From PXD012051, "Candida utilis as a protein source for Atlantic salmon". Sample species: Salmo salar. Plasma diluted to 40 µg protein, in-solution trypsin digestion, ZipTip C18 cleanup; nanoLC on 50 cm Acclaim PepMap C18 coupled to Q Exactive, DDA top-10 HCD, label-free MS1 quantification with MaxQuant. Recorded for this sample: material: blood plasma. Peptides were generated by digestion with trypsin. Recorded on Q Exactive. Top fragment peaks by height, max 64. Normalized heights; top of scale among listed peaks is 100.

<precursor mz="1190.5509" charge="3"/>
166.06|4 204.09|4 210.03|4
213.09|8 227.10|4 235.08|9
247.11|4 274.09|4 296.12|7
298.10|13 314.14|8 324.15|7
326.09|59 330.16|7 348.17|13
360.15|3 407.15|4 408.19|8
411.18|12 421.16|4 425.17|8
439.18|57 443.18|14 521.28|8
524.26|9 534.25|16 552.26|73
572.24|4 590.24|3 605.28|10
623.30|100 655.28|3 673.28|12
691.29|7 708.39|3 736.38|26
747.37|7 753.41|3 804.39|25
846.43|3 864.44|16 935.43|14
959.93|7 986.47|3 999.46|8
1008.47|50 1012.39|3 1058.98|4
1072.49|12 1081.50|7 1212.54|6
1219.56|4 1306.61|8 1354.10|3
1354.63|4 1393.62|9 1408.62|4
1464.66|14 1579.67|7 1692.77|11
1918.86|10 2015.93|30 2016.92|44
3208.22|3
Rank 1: (+27.99)-HC(+57.02)ILAIQPDTEFTPPELDASSFHMGPELC(+57.02)TK - fairly confident
Mods: formylation on the N-terminus, carbamidomethylation on C2 and carbamidomethylation on C29; Precursor error: -0.1 ppm; Neutral mass: 3568.631 Da
Peaks accounted for: 408.19 -> y_3 +C(+57.02)TK, 521.28 -> y_4 +L, 747.37 -> y_6 +PE, 804.39 -> y_7 +G, 935.43 -> y_8 +M, 1072.49 -> y_9 +H, 1219.56 -> y_10 +F, 1393.62 -> y_12 +SS, 1464.66 -> y_13 +A, 1579.67 -> y_14 +D, 1692.77 -> y_15 +L, 1918.86 -> y_17 +PE, 959.93 -> y_17²⁺, 2015.93 -> y_18 +P, 1008.47 -> y_18²⁺, 1058.98 -> y_19²⁺ +T, 166.06 -> b_1 +(+27.99)-H, 326.09 -> b_2 +C(+57.02), 439.18 -> b_3 +I, 552.26 -> b_4 +L, 623.30 -> b_5 +A, 736.38 -> b_6 +I, 864.44 -> b_7 +Q, 1306.61 -> b_11, 999.46 -> y_18-H2O²⁺, 1408.62 -> y_25-H2O²⁺, 421.16 -> b_3-H2O, 534.25 -> b_4-H2O, 605.28 -> b_5-H2O, 846.43 -> b_7-H2O, 298.10 -> a_2, 411.18 -> a_3, 524.26 -> a_4, 708.39 -> a_6, 213.09 -> internal PD, 227.10 -> internal PE, 296.12 -> internal PDT-H2O, 314.14 -> internal PDT, 324.15 -> internal PPE, 443.18 -> internal PDTE, 590.24 -> internal PDTEF, 691.29 -> internal PDTEFT